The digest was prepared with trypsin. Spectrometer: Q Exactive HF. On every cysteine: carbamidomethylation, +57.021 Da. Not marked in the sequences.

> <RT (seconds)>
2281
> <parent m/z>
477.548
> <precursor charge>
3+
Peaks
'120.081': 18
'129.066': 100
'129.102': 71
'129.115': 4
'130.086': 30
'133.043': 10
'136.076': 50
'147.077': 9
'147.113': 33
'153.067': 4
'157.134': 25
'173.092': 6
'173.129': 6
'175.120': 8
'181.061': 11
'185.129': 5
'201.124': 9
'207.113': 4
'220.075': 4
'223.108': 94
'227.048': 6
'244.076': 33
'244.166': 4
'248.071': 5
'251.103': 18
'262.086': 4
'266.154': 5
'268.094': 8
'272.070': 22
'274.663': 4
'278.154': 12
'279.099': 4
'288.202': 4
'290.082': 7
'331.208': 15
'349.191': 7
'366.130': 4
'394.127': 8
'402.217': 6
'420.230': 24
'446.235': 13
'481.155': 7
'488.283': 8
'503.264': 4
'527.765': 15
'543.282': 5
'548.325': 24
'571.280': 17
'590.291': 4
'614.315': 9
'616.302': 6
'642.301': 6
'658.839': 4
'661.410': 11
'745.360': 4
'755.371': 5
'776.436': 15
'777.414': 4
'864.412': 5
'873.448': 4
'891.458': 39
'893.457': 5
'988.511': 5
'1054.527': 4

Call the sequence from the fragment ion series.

The precursor's neutral mass is 1429.622 Da, given m/z 477.548 and charge 3+.

y ladder, starting at 19.018 for water plus a proton, read from the C-terminus:
y1 147.113: +128.095 = K
y2 278.154: +131.041 = M
y3 349.191: +71.037 = A
y4 420.230: +71.039 = A
y5 548.325: +128.095 = K
y6 661.410: +113.085 = L/I
y7 776.436: +115.026 = D
y8 891.458: +115.022 = D
y9 1054.527: +163.069 = Y
Taking the last y ion from MH+ leaves 376.10 = a stretch of undetermined residues

From these steps alone: [gap 376.10]YDDLKAAMK. Read L as L or I.

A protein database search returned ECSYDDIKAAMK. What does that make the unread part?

EC[Carbamidomethyl]S weighs 376.105, for the gap of 376.10.
The whole peptide comes to 1429.622 Da, against 1429.622 measured.

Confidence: 0.99
Ion assignments: 129.102 y1-18, 130.086 y1-17, 133.043 immonium C(cam), 136.076 immonium Y, 147.113 y1, 262.086 a2, 266.154 y5-17^2, 272.070 b2-18, 274.663 y5^2, 278.154 y2, 290.082 b2, 331.208 y6^2, 349.191 y3, 366.130 int. SYD, 394.127 int. YDD, 402.217 y4-18, 420.230 y4, 446.235 y8^2, 481.155 int. SYDD, 527.765 y9^2, 548.325 y5, 571.280 y10^2, 642.301 y11-18^2, 661.410 y6, 776.436 y7, 873.448 y8-18, 891.458 y8, 1054.527 y9